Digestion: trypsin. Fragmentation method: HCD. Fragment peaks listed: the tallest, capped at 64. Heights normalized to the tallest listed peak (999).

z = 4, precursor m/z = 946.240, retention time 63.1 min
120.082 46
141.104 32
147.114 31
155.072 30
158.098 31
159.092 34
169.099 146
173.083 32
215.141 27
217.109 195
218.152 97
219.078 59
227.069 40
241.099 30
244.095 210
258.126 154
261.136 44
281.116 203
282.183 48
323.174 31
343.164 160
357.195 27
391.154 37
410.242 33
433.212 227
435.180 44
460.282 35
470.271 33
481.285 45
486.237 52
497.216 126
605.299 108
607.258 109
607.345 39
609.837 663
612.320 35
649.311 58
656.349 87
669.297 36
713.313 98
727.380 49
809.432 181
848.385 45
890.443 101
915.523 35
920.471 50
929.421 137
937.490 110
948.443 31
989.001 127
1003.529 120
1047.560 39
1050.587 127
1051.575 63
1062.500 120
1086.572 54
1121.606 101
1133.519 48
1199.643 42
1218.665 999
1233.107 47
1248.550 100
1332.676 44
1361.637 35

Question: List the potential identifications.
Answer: WAVEGLAYLTLDADVKDDFVQDVPALQAMFELAK [99%]

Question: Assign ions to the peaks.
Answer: y1 147.114 | y2 218.152 | y4 460.282 | y5 607.345 | y7 809.432 | y8 937.490 | y9 1050.587 | y10 1121.606 | y11 1218.665 | y11^2+ 609.837 | b2 258.126 | b3 357.195 | b4 486.237 | b6 656.349 | b7 727.380 | b8 890.443 | b9 1003.529 | b12 1332.676 | b22^2+ 1233.107 | y8-NH3 920.471 | b10-H2O 1086.572 | b11-H2O 1199.643 | int. PA-CO 141.104 | int. PA 169.099 | int. LT 215.141 | int. QD 244.095 | int. PAL 282.183 | int. VQD 343.164 | int. PALQ 410.242 | int. PALQAM 612.320 | imm F 120.082 | imm W 159.092

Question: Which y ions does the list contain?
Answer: y1, y2, y4, y5, y7, y8, y9, y10 and y11.